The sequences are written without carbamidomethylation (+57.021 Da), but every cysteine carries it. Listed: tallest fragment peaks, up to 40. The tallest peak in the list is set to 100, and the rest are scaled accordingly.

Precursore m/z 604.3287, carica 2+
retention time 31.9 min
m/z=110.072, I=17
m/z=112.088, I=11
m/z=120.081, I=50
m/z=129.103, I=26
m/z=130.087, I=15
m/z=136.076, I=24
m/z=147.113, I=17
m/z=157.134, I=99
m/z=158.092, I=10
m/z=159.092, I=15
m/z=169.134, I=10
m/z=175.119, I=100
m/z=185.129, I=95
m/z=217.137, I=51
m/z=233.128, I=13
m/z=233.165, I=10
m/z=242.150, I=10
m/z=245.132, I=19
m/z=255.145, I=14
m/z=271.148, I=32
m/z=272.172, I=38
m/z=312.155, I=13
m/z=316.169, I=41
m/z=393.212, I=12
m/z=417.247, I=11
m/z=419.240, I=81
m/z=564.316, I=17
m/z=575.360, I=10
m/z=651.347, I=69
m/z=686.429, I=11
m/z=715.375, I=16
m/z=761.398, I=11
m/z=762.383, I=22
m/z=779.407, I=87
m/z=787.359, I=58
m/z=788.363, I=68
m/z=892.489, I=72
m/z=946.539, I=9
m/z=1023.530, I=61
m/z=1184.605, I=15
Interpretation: ALMLQSFLER
P(correct): 99%
PTMs: none
Calculated monoisotopic mass: 1206.6431 Da
Error: -0.2 ppm
Matched intensity: 61%
Precursor neutral mass: 1206.643 Da
Stretches of unproven order: A1-L2, L8-E9
Annotation: 112.09 is imm(R-NH3); 120.08 is imm(F); 157.13 is a2; 158.09 is y1-NH3; 175.12 is y1; 185.13 is b2; 217.14 is internal-LM-CO; 242.15 is internal-LQ; 245.13 is internal-LM; 316.17 is b3; 417.25 is y3; 564.32 is y4; 651.35 is y5; 761.40 is y6-H2O; 762.38 is y6-NH3; 779.41 is y6; 892.49 is y7; 1023.53 is y8

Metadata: Peptides were produced with trypsin as the protease. Which instrument? Q Exactive.